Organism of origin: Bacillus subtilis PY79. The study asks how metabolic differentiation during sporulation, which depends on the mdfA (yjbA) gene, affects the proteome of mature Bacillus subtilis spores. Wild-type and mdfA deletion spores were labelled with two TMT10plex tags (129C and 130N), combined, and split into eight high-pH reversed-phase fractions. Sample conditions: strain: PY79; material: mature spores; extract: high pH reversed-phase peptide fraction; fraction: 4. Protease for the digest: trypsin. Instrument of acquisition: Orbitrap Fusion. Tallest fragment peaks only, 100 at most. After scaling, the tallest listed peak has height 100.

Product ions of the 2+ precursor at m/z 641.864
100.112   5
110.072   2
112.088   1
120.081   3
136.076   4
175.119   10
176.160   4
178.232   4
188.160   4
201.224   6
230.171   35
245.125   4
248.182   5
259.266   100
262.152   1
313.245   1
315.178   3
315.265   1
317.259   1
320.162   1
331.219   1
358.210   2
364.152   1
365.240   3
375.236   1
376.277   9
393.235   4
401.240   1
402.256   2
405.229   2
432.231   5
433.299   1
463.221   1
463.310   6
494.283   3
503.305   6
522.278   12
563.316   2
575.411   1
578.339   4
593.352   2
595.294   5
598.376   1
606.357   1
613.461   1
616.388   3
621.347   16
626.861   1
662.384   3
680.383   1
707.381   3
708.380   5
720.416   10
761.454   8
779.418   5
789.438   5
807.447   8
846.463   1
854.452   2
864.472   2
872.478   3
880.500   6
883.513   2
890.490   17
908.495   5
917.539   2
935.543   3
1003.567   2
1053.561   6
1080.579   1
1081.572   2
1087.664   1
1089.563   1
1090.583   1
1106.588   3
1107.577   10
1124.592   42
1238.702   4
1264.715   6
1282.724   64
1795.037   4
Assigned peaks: Imm-R-NH3 (112.088), Imm-Y (136.076), y1 (175.119), tag ion (230.171), y2-NH3 (245.125), y2 (262.152), y3-NH3 (358.210), a1 (365.240), y3 (375.236), b1 (393.235), internal VSTL (401.240), a2 (494.283), b2 (522.278), y5 (563.316), a3 (593.352), b3 (621.347), y6 (662.384), b4 (720.416), y7 (761.454), b5-H2O (789.438), b5 (807.447), a6 (880.500), y8 (890.490), b6 (908.495), b7-H2O (1003.567), precursor (1282.724)
Call: [TMT6plex]-YEVVSTLSR
Confidence: firm
Mods: a TMT 6/10/11-plex tag on the N-terminus
Formula: C54[13C]4H96N13[15N]O18
Bonds covered: 8 of 8
Protein match: Alanine racemase 2 (alr2, P94494)
Residues: 364-372
Protein's organism: Bacillus subtilis
Measured neutral mass: 1281.713 Da
Specificity: one end was not made by the enzyme
Order not fixed by the main ion series: none